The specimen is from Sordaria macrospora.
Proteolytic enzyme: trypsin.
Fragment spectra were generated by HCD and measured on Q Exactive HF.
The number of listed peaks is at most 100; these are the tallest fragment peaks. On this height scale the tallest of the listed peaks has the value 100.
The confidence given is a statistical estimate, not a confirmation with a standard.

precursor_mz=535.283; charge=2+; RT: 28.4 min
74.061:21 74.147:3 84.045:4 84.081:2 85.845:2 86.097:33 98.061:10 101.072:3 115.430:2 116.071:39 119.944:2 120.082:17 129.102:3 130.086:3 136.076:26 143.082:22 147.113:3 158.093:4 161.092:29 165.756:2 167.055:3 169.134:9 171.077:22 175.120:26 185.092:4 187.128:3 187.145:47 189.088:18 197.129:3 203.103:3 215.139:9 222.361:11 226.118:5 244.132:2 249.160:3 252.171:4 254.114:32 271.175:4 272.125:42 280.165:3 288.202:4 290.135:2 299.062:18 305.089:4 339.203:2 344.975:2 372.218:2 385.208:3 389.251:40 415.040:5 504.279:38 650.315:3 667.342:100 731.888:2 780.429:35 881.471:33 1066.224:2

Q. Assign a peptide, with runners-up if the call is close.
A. STTLYDTLR
ID confidence: 99%

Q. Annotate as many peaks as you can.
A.
ion	m/z
y1	175.12
y2	288.20
y3	389.25
y4	504.28
y5	667.34
y6	780.43
y7	881.47
b2	189.09
b3	290.14
y1-NH3	158.09
y2-NH3	271.18
y4-NH3++	244.13
y5-NH3	650.32
b2-H2O	171.08
b3-H2O	272.13
b4-H2O	385.21
a2	161.09
TT-H2O internal	185.09
TL-CO internal	187.15
TL-H2O internal	197.13
TT internal	203.10
TL internal	215.14
imm(T)	74.06
imm(L/I)	86.10
imm(Y)	136.08